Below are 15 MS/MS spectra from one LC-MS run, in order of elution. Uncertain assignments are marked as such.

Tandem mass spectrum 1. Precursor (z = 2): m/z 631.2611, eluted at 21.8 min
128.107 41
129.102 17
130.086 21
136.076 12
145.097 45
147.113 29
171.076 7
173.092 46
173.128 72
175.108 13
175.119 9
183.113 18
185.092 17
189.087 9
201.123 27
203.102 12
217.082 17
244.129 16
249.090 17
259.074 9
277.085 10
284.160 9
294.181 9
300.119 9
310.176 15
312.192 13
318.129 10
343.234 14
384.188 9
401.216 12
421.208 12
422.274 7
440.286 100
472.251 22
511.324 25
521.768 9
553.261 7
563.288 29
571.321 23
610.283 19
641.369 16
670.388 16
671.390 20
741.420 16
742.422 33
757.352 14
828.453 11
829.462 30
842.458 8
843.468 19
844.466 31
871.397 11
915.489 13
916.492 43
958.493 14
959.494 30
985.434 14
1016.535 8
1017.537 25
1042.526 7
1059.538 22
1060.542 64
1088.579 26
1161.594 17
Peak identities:
mz,ion
129.10,y1-H2O
130.09,y1-NH3
136.08,Imm-Y
147.11,y1
249.09,a2
259.07,b2-H2O
277.09,b2
310.18,y2
421.21,y3-NH3
553.26,y4
610.28,y5
757.35,y6
871.40,y7
985.43,y8
Candidate: M(+15.99)ENNFGDQYK, probability 0.90
Matched intensity: 16%
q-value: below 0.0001
Order taken from the database: M1-E2, D7-Q8

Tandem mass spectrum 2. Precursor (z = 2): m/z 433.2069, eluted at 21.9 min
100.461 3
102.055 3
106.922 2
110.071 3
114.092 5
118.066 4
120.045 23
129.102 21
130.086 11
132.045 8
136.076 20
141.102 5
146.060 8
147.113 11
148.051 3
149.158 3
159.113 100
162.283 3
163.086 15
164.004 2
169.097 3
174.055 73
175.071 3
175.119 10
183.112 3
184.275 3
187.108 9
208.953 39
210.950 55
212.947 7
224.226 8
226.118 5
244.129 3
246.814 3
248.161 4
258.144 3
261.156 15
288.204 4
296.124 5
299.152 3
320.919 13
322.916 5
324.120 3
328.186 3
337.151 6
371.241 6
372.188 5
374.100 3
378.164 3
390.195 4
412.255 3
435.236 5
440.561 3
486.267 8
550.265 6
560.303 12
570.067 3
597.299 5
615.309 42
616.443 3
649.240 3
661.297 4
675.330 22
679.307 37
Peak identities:
mz,ion
102.06,Imm-E
159.11,a2
169.10,b2-H2O
175.12,y1
187.11,b2
288.20,y2
371.24,y3-CH4SO
435.24,y3
486.27,y4-CH4SO
550.27,y4
615.31,y5-CH4SO
661.30,y5-H2O
679.31,y5
Candidate: SVEDM(+15.99)LR, probability 0.85; or SVEQM(+15.99)QK, probability 0.15
Another sequence also explains some of the peaks.
Matched intensity: 33%
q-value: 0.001
Order taken from the database: S1-V2

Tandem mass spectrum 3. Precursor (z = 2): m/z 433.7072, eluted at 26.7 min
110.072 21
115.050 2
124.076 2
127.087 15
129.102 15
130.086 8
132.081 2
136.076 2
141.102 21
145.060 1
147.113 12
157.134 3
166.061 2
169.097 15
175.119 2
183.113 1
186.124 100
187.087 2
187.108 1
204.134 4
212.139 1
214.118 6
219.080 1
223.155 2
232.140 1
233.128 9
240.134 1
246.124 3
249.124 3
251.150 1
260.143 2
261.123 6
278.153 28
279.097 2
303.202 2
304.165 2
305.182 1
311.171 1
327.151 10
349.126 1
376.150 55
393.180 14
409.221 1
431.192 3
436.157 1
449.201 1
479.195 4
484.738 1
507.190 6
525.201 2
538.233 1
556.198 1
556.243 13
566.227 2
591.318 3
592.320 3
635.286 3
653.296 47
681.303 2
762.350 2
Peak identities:
mz,ion
129.10,y1-H2O
130.09,y1-NH3
136.08,Imm-Y
147.11,y1
186.12,a2
214.12,b2
260.14,y2-H2O
261.12,y2-NH3
278.15,y2
279.10,int(YD)
311.17,b3
327.15,y5++
376.15,y3-NH3
393.18,y3
507.19,int(PYDM)
538.23,y4-H2O
556.24,y4
635.29,y5-H2O
653.30,y5
Candidate: NVPYDMK, probability 0.99
Matched intensity: 69%
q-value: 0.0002
Order taken from the database: N1-V2

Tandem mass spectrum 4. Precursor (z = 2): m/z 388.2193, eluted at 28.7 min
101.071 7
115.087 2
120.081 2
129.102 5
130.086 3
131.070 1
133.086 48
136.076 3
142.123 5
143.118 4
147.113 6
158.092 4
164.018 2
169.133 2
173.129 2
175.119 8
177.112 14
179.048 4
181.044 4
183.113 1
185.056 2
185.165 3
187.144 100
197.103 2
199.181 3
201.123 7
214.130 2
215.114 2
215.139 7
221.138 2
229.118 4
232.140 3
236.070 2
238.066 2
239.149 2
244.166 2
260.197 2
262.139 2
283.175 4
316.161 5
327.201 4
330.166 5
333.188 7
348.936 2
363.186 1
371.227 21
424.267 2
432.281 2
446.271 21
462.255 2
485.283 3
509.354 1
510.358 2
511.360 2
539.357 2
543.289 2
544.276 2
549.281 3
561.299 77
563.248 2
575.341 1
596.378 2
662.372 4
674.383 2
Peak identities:
mz,ion
158.09,y1-NH3
175.12,y1
187.14,a2
201.12,int(ID-CO)
214.13,y2-H2O
215.11,y2-NH3
215.14,b2
229.12,int(ID)
232.14,y2
316.16,y3-NH3
330.17,b3
333.19,y3
446.27,y4
543.29,y5-H2O
544.28,y5-NH3
561.30,y5
674.38,y6
Candidate: TIDLTGR, probability 0.99
Matched intensity: 56%
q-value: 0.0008
Order taken from the database: none

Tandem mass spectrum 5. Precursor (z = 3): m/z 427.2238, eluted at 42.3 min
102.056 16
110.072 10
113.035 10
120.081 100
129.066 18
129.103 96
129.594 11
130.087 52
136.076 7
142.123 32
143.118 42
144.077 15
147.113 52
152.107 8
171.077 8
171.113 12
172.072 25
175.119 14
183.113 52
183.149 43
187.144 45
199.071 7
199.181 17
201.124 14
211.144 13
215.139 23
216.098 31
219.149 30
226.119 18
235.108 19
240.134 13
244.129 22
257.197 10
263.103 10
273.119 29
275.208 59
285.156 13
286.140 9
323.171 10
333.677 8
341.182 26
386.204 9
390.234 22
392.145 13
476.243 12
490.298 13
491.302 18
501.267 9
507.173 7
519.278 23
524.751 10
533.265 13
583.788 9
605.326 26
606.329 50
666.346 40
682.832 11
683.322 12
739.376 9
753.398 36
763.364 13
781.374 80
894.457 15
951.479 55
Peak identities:
mz,ion
130.09,y1-NH3
136.08,Imm-Y
147.11,y1
476.24,y8++
763.36,y6-H2O
781.37,y6
894.46,y7
951.48,y8
Candidate: NITGLVEWYGK, probability 0.50; or something else, probability 0.50

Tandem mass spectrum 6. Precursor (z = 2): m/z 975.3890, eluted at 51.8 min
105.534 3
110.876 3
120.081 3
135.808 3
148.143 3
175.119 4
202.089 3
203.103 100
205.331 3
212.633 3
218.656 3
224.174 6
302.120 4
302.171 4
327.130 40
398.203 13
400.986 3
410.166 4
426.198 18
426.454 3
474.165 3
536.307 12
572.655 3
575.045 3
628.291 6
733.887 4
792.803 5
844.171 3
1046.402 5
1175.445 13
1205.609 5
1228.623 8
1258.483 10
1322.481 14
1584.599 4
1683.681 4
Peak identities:
mz,ion
203.10,y2
302.17,y3
327.13,int(PGGD)
426.20,int(PGGDV)
628.29,y7
1046.40,b8
1175.45,b9
1258.48,b10-CH4SO
1322.48,b10
1584.60,b14-CH4SO
1683.68,b15-CH4SO
Candidate: KDEEEDNWEM(+15.99)PGGDVPS, probability 0.90
Matched intensity: 67%
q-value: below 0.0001
Order taken from the database: K1-W8, P11-D14, P16-S17

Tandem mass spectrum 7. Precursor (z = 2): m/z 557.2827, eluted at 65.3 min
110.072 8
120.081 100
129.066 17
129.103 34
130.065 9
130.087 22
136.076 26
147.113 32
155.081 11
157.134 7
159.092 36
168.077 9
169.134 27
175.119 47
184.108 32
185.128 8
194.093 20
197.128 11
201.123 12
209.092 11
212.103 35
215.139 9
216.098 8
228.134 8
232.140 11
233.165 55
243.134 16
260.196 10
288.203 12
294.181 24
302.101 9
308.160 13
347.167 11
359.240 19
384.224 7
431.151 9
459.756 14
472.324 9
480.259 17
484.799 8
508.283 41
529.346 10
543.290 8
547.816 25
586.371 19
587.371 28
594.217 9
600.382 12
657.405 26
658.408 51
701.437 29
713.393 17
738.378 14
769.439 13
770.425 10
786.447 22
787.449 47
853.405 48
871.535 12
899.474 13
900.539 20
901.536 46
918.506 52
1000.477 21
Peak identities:
mz,ion
120.08,Imm-F
129.10,y1-H2O
130.09,y1-NH3
136.08,Imm-Y
147.11,y1
233.17,a2
260.20,y2
431.15,int(DSNN)
738.38,y6
853.41,y7
1000.48,y8
Candidate: LFDSNNYLK, probability 0.99
Matched intensity: 27%
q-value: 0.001
Order taken from the database: S4-Y7
Further peaks fit a co-eluting peptide: SGPGLTAAVIAR (2+), giving y1 175.12, y3 359.24, y5 529.35, y6 600.38, y9 871.54

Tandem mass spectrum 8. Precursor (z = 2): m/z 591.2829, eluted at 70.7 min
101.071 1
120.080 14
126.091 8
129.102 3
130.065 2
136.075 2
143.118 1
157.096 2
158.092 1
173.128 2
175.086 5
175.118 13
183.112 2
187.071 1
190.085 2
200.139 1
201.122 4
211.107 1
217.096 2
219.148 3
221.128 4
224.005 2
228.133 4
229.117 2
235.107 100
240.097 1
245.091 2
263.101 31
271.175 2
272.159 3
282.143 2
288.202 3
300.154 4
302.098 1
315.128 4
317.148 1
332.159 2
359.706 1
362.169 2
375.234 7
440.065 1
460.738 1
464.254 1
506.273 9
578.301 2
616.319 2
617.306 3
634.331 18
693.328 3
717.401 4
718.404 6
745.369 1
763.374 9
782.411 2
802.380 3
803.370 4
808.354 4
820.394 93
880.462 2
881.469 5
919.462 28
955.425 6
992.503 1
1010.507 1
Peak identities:
mz,ion
101.07,Imm-Q
120.08,Imm-F
129.10,int(VG-CO)
157.10,int(VG)
158.09,y1-NH3
173.13,int(SL-CO)
175.12,y1
183.11,int(SL-H2O)
187.07,int(GE)
201.12,int(SL)
235.11,a2
245.09,b2-H2O
263.10,b2
271.18,y2-NH3
288.20,y2
315.13,int(GEQ)
362.17,b3
375.23,y3
506.27,y4
616.32,y5-H2O
617.31,y5-NH3
634.33,y5
745.37,y6-H2O
763.37,y6
802.38,y7-H2O
803.37,y7-NH3
820.39,y7
919.46,y8
Candidate: DFVGEQMSLR, probability 0.99
Matched intensity: 80%
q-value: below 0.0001
Order taken from the database: D1-F2

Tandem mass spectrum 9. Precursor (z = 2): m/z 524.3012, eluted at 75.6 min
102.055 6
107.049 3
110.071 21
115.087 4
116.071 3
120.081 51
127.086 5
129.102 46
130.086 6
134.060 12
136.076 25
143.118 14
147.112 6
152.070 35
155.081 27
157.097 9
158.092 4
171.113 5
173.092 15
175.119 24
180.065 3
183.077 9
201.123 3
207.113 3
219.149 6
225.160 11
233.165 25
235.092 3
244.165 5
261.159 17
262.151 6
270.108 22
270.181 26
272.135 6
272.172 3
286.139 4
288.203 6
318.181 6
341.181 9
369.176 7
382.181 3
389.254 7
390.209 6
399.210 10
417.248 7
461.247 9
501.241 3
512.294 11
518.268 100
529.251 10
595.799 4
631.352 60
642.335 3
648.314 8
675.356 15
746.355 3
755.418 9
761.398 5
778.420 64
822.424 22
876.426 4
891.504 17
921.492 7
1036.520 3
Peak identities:
mz,ion
120.08,Imm-F
129.10,a2
143.12,int(LG-CO)
155.08,int(AT-H2O)
157.10,b2
158.09,y1-NH3
171.11,int(LG)
173.09,int(AT)
175.12,y1
233.17,int(IF-CO)
261.16,int(IF)
270.18,b3
272.14,y2-NH3
318.18,int(FLG)
389.25,a4
390.21,y3
417.25,b4
461.25,y4
501.24,y5-NH3
518.27,y5
631.35,y6
761.40,y7-NH3
778.42,y7
891.50,y8
Candidate: GVIFLGATNR, probability 0.99
Matched intensity: 62%
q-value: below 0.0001
Order taken from the database: G1-V2, T8-N9

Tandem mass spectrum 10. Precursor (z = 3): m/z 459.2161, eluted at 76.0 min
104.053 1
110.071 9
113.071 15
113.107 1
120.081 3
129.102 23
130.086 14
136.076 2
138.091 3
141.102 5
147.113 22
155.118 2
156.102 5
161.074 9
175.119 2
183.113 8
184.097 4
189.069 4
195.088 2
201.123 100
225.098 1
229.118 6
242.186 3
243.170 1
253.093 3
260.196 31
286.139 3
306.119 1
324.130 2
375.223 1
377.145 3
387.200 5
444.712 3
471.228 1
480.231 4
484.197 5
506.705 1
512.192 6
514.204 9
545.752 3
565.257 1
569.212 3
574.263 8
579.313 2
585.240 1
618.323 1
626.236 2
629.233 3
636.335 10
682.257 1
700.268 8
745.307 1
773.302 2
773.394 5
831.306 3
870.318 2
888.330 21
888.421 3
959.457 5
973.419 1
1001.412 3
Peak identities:
mz,ion
104.05,Imm-M
110.07,Imm-H
120.08,Imm-F
129.10,y1-H2O
130.09,y1-NH3
147.11,y1
161.07,int(GM-CO)
189.07,int(GM)
195.09,int(HG)
201.12,a2
225.10,int(DH-CO)
229.12,b2
242.19,y2-H2O
243.17,y2-NH3
253.09,int(DH)
260.20,y2
286.14,b3
324.13,int(ADH)
375.22,y3
377.15,int(GGFD)
387.20,y7++
444.71,y8++
471.23,y9-H2O++
480.23,y9++
545.75,y10++
565.26,y11-H2O++
574.26,y11++
579.31,y5
618.32,y6-H2O
636.34,y6
773.39,y7
888.42,y8
959.46,y9
973.42,a10
1001.41,b10
Candidate: DLGMADHGGFDLK, probability 0.99
Matched intensity: 72%
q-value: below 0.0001
Order taken from the database: D1-L2, G9-F10

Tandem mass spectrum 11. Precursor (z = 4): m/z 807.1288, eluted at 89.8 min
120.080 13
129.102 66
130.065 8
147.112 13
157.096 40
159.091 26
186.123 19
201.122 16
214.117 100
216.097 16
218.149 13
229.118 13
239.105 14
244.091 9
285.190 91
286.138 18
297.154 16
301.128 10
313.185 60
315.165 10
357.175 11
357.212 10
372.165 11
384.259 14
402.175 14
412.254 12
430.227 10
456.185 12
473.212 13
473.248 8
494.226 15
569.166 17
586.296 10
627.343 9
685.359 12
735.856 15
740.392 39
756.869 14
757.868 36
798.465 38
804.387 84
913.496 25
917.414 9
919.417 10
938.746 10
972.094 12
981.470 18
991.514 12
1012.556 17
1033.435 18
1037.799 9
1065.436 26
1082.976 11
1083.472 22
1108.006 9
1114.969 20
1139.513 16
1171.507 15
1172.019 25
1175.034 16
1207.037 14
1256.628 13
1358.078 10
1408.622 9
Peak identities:
mz,ion
129.10,a2
147.11,y1
157.10,b2
159.09,Imm-W
186.12,a3
201.12,y2-NH3
214.12,b3
216.10,int(TN)
218.15,y2
239.11,y4-NH3++
285.19,a4
297.15,y5++
301.13,int(NW)
313.19,b4
315.17,int(VTN)
357.21,int(GVVT)
372.17,int(NWA)
384.26,a5
402.18,int(TNW)
412.25,b5
430.23,y4-CH4SO
473.21,int(TNWA)
494.23,y4
627.34,b7
740.39,y7-CH4SO
804.39,y7
919.42,y8
938.75,y24+++
1033.44,y18-CH4SO++
1065.44,y18++
1082.98,y19-CH4SO++
1083.47,y19-CH4SO++ M+1
1114.97,y19++
1139.51,y20-CH4SO++
1171.51,y20++
1172.02,y20++ M+1
1175.03,y21-CH4SO++
1207.04,y21++
Candidate: VGGVVTNWALVAQNHHTQSC(+57.02)M(+15.99)DPNVM(+15.99)EAK, probability 0.99
Matched intensity: 72%
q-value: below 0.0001
Protein: Thiamine thiazole synthase, chloroplastic (THI1, Q38814)
Residues: 197-225
Order taken from the database: V1-G2, T6-N7, A12-M21, P23-N24, M26-E27

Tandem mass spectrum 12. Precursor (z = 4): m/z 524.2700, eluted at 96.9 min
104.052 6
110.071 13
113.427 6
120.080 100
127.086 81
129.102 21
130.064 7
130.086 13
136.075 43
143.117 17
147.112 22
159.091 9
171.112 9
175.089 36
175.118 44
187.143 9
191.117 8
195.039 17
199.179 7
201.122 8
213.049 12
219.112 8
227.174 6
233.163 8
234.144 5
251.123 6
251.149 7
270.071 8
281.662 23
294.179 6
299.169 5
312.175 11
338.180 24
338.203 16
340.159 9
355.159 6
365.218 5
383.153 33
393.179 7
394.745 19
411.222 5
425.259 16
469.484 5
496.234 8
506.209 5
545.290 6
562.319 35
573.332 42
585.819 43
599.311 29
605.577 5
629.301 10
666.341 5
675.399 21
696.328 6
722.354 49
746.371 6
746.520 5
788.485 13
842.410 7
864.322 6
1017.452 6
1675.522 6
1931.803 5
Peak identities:
mz,ion
120.08,Imm-F
129.10,y1-H2O
130.09,y1-NH3
136.08,Imm-Y
143.12,a2
147.11,y1
171.11,b2
281.66,y5++
338.20,y6++
394.75,y7++
545.29,y5-NH3
562.32,y5
675.40,y6
788.49,y7
Candidate: LGEC(+57.02)PLDPGGYFIIKGTEK, probability 0.90
Matched intensity: 34%
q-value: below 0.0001
Protein: DNA-directed RNA polymerase III subunit 2 (NRPC2, F4KD38)
Residues: 167-185
Order taken from the database: L1-G2, E3-F12, K15-E18

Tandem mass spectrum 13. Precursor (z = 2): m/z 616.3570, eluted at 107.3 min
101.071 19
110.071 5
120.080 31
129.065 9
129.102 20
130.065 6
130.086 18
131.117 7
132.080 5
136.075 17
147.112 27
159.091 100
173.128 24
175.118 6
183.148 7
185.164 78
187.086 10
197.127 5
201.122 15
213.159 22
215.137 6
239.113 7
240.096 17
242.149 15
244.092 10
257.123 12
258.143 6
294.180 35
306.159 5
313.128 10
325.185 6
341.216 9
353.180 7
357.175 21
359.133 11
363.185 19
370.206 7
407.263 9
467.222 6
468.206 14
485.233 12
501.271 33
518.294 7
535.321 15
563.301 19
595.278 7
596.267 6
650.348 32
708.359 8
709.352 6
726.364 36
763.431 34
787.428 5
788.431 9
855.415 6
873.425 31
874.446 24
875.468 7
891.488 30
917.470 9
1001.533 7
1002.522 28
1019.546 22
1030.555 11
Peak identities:
mz,ion
101.07,Imm-Q
120.08,Imm-F
129.10,y1-H2O
130.09,y1-NH3
147.11,y1
185.16,a2
213.16,b2
242.15,int(LQ)
244.09,int(DQ)
257.12,int(QQ)
294.18,y2
341.22,b3
357.18,int(QID)
370.21,int(LQQ)
407.26,y3
485.23,int(QQID)
501.27,y8-H2O++
518.29,y4-NH3
535.32,y4
650.35,y5
763.43,y6
891.49,y7
1001.53,y8-H2O
1002.52,y8-NH3
1019.55,y8
Candidate: VLQQIDQIFK, probability 0.99
Matched intensity: 52%
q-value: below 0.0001
Order taken from the database: V1-L2

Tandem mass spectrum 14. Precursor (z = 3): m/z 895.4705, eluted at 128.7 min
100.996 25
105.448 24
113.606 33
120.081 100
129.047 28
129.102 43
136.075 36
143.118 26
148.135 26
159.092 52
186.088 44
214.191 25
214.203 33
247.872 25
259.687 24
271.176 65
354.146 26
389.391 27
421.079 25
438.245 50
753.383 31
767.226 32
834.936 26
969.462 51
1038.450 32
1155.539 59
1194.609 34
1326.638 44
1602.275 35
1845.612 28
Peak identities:
mz,ion
129.10,y1-H2O
159.09,Imm-W
186.09,b3
438.25,y4
753.38,y7
969.46,y9
1155.54,y10
Candidate: AGGIGEVMPAHILLGIWSEVESPGHK, probability 0.60; or something else, probability 0.40

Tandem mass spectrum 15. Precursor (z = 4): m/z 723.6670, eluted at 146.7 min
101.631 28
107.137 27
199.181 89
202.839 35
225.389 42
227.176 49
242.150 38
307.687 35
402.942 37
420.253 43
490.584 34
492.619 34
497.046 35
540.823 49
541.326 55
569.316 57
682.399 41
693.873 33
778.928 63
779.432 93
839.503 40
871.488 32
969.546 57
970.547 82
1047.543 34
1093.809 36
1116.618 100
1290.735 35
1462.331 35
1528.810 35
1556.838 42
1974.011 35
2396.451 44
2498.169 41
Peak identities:
mz,ion
199.18,a2
227.18,b2
242.15,int(IGA)
569.32,y5
682.40,y6
693.87,y13++
778.93,y15++
779.43,y15++ M+1
839.50,b10
969.55,y9
970.55,y20++
1116.62,y10
1556.84,y15
Candidate: LIGAGAATIALAGAAIGIGNVFSSLIHSVAR, probability 0.90
Matched intensity: 50%
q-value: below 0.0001
Order taken from the database: G3-A10, A12-I16, G17-I18, G19-V21, S23-L25, H27-R31

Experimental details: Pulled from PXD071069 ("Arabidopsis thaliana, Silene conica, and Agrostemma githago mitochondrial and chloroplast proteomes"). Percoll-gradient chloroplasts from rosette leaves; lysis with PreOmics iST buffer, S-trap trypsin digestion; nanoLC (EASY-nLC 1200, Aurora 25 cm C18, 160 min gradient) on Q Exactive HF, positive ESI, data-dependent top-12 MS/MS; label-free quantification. Conditions of this sample: organism: Arabidopsis thaliana; strain: Col-0; material: purified chloroplasts from rosette leaves; time: about 9 weeks after sowing; medium: potting mix, short day (10 h light); extract: PreOmics iST lysis, S-trap tryptic digest. Digestion: trypsin. The mass spectrometer used was Q Exactive HF, with HCD as the fragmentation method.